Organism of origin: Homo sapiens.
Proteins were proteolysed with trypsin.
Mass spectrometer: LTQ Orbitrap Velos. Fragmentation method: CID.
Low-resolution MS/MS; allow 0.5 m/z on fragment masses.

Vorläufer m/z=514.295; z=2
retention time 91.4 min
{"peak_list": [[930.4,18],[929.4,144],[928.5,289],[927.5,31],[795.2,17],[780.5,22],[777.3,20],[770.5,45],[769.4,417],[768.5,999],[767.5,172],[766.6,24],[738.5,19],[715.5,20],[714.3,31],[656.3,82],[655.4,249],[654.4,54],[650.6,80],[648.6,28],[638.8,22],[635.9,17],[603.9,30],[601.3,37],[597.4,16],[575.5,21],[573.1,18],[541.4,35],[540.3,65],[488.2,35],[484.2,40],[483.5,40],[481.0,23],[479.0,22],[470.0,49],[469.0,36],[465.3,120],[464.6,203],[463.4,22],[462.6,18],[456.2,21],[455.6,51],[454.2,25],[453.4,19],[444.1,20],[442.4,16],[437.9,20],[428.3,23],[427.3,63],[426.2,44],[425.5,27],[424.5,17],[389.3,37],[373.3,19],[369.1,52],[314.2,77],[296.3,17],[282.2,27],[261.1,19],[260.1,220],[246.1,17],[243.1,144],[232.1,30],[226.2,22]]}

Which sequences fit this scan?
VC[Carbamidomethyl]LDIIYK[Label:2H(4)], 0.99

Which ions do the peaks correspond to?
a2 232.1
b2-17 243.1
b2 260.1
y2 314.2
y3 427.3
y3+i 428.3
y7^2 464.6
b4 488.2
y4 540.3
b5 601.3
y5 655.4
y5+i 656.3
y6 768.5
y6+i 769.4
y7 928.5
y7+i 929.4

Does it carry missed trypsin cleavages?
There are none.

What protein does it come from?
DNA-dependent protein kinase catalytic subunit (PRKDC, P78527), residues 2434 to 2441.

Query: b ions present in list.
b2, b4 and b5.

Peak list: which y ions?
y2, y3, y4, y5, y6 and y7.